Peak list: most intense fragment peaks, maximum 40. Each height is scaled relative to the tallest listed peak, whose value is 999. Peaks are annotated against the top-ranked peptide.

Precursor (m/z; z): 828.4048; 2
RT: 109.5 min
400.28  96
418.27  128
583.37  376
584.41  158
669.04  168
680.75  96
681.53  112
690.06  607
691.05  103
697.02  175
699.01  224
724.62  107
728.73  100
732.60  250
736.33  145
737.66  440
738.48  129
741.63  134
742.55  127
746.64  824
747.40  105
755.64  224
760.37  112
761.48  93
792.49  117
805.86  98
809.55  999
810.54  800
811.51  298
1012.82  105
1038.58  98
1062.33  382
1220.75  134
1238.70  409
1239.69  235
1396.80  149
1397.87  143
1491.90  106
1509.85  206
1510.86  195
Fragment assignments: 418.27 -> y4; 760.37 -> b6; 1038.58 -> b8; 1238.70 -> b10; 1396.80 -> b12; 1509.85 -> b13; 755.64 -> b13^2+; 400.28 -> y4-H2O; 1220.75 -> b10-H2O; 1491.90 -> b13-H2O; 732.60 -> a6; 1239.69 -> b10 M+1; 1397.87 -> b12 M+1; 1510.86 -> b13 M+1
Best match: LFHTNFYDTVGTIQ, probability 70%; alternatively other, probability 30%
Measured neutral mass: 1654.795 Da

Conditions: Origin (species): Homo sapiens. enzyme=trypsin. Acquired with CID fragmentation. Fragments were measured at unit resolution, so match them within 0.5 m/z.